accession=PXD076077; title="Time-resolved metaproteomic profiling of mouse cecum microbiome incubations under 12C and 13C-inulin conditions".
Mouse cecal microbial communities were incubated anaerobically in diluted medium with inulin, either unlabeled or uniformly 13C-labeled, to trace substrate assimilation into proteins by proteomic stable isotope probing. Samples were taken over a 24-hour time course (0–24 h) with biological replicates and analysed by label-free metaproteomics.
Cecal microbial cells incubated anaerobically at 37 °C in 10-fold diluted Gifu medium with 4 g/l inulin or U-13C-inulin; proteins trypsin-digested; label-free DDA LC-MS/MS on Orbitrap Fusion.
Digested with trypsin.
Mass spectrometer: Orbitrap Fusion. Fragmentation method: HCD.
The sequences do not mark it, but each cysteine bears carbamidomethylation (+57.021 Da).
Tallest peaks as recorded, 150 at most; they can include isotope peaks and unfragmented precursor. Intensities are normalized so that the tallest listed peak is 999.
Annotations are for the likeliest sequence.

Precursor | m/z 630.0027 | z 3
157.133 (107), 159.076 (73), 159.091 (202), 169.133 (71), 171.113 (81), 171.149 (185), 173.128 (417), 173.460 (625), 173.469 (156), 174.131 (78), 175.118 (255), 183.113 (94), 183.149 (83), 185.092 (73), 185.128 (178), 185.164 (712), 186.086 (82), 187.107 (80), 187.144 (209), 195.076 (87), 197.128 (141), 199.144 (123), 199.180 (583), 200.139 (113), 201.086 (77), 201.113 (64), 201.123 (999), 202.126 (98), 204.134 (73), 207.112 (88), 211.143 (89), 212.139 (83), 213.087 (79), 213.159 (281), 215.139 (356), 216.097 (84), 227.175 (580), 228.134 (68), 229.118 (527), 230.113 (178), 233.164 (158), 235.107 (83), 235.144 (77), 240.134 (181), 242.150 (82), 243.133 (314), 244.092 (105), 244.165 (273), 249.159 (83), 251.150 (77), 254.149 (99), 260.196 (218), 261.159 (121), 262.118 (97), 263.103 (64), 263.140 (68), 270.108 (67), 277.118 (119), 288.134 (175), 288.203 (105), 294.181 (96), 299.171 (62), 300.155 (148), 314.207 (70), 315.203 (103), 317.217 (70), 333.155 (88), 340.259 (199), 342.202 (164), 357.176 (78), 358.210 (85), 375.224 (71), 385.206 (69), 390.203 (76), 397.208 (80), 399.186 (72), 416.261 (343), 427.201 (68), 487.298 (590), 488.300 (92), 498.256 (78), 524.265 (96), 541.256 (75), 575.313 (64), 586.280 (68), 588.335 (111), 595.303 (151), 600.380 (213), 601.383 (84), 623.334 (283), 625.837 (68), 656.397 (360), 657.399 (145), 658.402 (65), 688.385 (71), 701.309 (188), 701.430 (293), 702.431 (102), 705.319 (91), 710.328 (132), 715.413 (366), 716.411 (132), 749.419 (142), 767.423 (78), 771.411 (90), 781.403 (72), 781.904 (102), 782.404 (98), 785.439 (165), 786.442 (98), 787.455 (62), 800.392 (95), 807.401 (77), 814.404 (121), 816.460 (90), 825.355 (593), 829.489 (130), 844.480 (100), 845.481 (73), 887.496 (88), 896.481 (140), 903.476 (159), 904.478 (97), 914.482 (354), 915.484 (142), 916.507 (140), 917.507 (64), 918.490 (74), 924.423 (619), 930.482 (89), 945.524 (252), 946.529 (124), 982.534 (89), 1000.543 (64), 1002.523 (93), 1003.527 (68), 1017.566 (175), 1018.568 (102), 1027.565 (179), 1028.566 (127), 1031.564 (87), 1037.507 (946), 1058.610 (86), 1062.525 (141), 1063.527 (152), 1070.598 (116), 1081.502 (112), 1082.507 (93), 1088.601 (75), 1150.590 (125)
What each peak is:
175.118,y1 +R
288.203,y2 +I
416.261,y4 +GA
487.298,y5 +A
600.380,y6 +I
701.430,y7 +T
829.489,y8 +Q
1017.566,y10 +TS
1088.601,y11 +A
781.403,y15^2+
213.159,b2 +VL
800.392,b8
1000.543,y10-17
1070.598,y11-18
185.164,a2
159.091,imm(W)
488.300,y5 13C
601.383,y6 13C
702.431,y7 13C
781.904,y15^2+ 13C
782.404,y15^2+ 13C2
1018.568,y10 13C
Candidates, best first: {"VLGGADTWATSQTIAGAIR": "likely", "VLGGADTWATSQTLAGAIR": "unlikely"}
Mass alone cannot separate the I and L versions.
Measured neutral mass: 1886.986 Da